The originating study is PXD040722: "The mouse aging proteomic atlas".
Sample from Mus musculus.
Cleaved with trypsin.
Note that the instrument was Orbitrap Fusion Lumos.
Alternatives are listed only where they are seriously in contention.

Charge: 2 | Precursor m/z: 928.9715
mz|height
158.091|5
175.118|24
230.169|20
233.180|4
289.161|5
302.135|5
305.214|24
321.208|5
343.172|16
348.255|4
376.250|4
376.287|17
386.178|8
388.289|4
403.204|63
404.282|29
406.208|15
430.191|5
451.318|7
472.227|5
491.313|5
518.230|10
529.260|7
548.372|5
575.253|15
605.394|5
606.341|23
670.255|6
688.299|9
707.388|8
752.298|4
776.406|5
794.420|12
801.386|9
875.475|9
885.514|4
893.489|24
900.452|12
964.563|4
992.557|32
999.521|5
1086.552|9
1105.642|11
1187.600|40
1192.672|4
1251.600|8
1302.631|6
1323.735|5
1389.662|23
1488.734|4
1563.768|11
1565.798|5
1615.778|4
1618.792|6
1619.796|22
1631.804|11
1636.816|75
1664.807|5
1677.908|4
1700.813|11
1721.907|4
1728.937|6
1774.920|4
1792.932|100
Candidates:
1. (+304.21)-VSDTSVVLSM(+15.99)DNNR (confidence 0.99)
Mods: a TMTpro tag on the N-terminus and oxidation on M10 | Formula: C69[13C]7H130N20[15N]2O29S | Monoisotopic mass: 1855.9270 Da | Error: +0.8 ppm | Intensity explained: 53% | Backbone bonds with an ion: 13 of 13 | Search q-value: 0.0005 | Precursor neutral mass: 1855.928 Da | Peptide ends: one end was not made by the enzyme | Order taken from the database: none
Fragment matches: y1-NH3+ = 158.091, y1+ = 175.118, y2+ = 289.161, tag ion = 305.214, a1+ = 376.287, y3-NH3+ = 386.178, y3+ = 403.204, b1+ = 404.282, b2+ = 491.313, y4+ = 518.230, b3+ = 606.341, y6-CH4SO+ = 688.299, b4+ = 707.388, y6+ = 752.298, b5-H2O+ = 776.406, b5+ = 794.420, y7-CH4SO+ = 801.386, b6-H2O+ = 875.475, b6+ = 893.489, y8-CH4SO+ = 900.452, a7+ = 964.563, b7+ = 992.557, y9-CH4SO+ = 999.521, y10-CH4SO+ = 1086.552, b8+ = 1105.642, y11-CH4SO+ = 1187.600, b9+ = 1192.672, y11+ = 1251.600, y12-CH4SO+ = 1302.631, y13-CH4SO+ = 1389.662, b13-H2O+ = 1664.807